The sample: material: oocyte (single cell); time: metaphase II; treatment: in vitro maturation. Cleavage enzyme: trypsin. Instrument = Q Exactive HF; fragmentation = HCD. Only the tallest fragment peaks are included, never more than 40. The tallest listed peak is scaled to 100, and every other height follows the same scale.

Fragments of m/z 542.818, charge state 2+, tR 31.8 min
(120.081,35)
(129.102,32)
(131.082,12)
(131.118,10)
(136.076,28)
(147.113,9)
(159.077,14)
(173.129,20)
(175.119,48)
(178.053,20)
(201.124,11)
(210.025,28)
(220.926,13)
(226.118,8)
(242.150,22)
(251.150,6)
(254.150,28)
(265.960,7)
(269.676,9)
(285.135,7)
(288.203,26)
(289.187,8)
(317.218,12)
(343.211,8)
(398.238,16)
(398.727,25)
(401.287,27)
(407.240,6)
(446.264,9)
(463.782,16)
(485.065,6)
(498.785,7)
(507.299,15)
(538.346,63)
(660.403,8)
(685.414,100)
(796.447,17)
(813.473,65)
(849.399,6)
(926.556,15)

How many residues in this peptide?
Residue count: 9.

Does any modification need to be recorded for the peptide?
The answer is no.

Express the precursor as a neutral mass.
The neutral mass is 1083.621 Da, from (m/z − 1.00728) × 2.

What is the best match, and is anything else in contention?
ASLQFHILR
Match confidence: 99%

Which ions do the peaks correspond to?
175.12 = y1 | 288.20 = y2 | 401.29 = y3 | 538.35 = y4 | 269.68 = y4²⁺ | 685.41 = y5 | 343.21 = y5²⁺ | 813.47 = y6 | 407.24 = y6²⁺ | 926.56 = y7 | 463.78 = y7²⁺ | 507.30 = y8²⁺ | 159.08 = b2 | 796.45 = y6-NH3 | 398.73 = y6-NH3²⁺ | 498.79 = y8-NH3²⁺ | 254.15 = b3-H2O | 131.08 = a2 | 173.13 = internal SL-CO | 201.12 = internal SL | 242.15 = internal LQ | 251.15 = internal HI | 285.14 = internal FH | 120.08 = imm F

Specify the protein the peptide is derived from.
NACHT, LRR and PYD domains-containing protein 13 (NLRP13, Q86W25), residues 629 to 637.

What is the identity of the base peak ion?
Peak m/z 685.414 -> y5: the last 5 residues (FHILR), charge 1+.

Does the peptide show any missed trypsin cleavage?
None present.

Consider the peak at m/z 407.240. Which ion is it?
The peak at m/z 407.240 belongs to y6²⁺, i.e. the last 6 residues (QFHILR), charge 2+.